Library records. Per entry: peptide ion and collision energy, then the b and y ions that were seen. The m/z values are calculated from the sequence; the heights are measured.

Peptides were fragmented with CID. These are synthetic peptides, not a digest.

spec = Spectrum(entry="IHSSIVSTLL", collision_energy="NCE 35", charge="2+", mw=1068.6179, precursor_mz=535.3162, ions={245.186: (8, "y2+"), 346.234: (4, "y3+"), 413.227: (13, "b8++"), 433.266: (19, "y4+"), 469.769: (100, "b9++"), 637.367: (25, "b6+"), 724.399: (8, "b7+"), 825.446: (21, "b8+"), 938.531: (15, "b9+")})

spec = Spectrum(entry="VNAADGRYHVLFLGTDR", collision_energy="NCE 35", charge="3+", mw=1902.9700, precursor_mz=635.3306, ions={214.119: (10, "b2+"), 285.156: (8, "b3+"), 356.193: (2, "b4+"), 391.194: (4, "y3+"), 448.215: (63, "y4+"), 460.764: (1, "y8++"), 471.220: (6, "b5+"), 492.736: (53, "b9++"), 528.241: (21, "b6+"), 529.293: (14, "y9++"), 542.270: (87, "b10++"), 561.299: (39, "y5+"), 598.812: (88, "b11++"), 610.825: (2, "y10++"), 672.346: (41, "b12++"), 684.342: (1, "b7+"), 688.875: (2, "y11++"), 708.367: (68, "y6+"), 717.386: (23, "y12++"), 728.888: (53, "b13++"), 757.399: (10, "b14++"), 774.900: (44, "y13++"), 807.923: (2, "b15++"), 810.418: (52, "y14++"), 821.452: (76, "y7+"), 845.937: (100, "y15++"), 847.406: (28, "b8+"), 865.436: (20, "b16++"), 902.958: (32, "y16++"), 920.520: (19, "y8+"), 984.465: (10, "b9+"), 1083.533: (2, "b10+")})

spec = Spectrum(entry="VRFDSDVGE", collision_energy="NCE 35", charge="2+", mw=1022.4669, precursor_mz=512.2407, ions={148.060: (3, "y1+"), 205.082: (35, "y2+"), 256.177: (3, "b2+"), 304.150: (7, "y3+"), 403.245: (2, "b3+"), 410.203: (3, "b7++"), 419.177: (3, "y4+"), 438.714: (17, "b8++"), 462.707: (2, "y8++"), 506.209: (2, "y5+"), 518.272: (3, "b4+"), 605.304: (4, "b5+"), 720.331: (15, "b6+"), 768.305: (4, "y7+"), 819.400: (100, "b7+"), 876.421: (32, "b8+")})

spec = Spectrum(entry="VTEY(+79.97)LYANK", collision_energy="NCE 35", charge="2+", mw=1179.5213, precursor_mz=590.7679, ions={201.123: (15, "b2+"), 261.156: (14, "y2+"), 330.166: (3, "b3+"), 332.193: (23, "y3+"), 490.710: (30, "y7++"), 495.256: (36, "y4+"), 541.234: (76, "y8++"), 573.196: (36, "b4+"), 608.340: (20, "y5+"), 686.280: (18, "b5+"), 849.343: (19, "b6+"), 851.370: (38, "y6+"), 920.380: (28, "b7+"), 980.412: (100, "y7+"), 1034.423: (9, "b8+"), 1081.460: (14, "y8+")})

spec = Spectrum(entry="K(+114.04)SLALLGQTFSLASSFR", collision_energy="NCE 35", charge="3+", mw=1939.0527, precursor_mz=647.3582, ions={248.629: (2, "y4++"), 322.187: (20, "y2+"), 330.177: (3, "b2+"), 340.690: (1, "y6++"), 370.737: (2, "b6++"), 399.248: (3, "b7++"), 409.219: (52, "y3+"), 443.261: (3, "b3+"), 457.740: (9, "y8++"), 463.277: (7, "b8++"), 496.251: (95, "y4+"), 508.264: (9, "y9++"), 513.801: (20, "b9++"), 514.298: (21, "b4+"), 567.289: (98, "y5+"), 572.293: (4, "y10++"), 587.335: (27, "b10++"), 600.804: (8, "y11++"), 627.382: (28, "b5+"), 630.851: (22, "b11++"), 657.346: (3, "y12++"), 680.373: (33, "y6+"), 687.393: (21, "b12++"), 713.888: (24, "y13++"), 722.912: (44, "b13++"), 740.466: (29, "b6+"), 749.407: (7, "y14++"), 766.428: (22, "b14++"), 767.405: (100, "y7+"), 797.488: (10, "b7+"), 805.949: (2, "y15++"), 809.944: (24, "b15++"), 849.465: (3, "y16++"), 883.478: (8, "b16++"), 914.473: (29, "y8+"), 925.547: (10, "b8+"), 1015.521: (8, "y9+"), 1026.594: (6, "b9+"), 1173.663: (1, "b10+"), 1260.695: (1, "b11+")})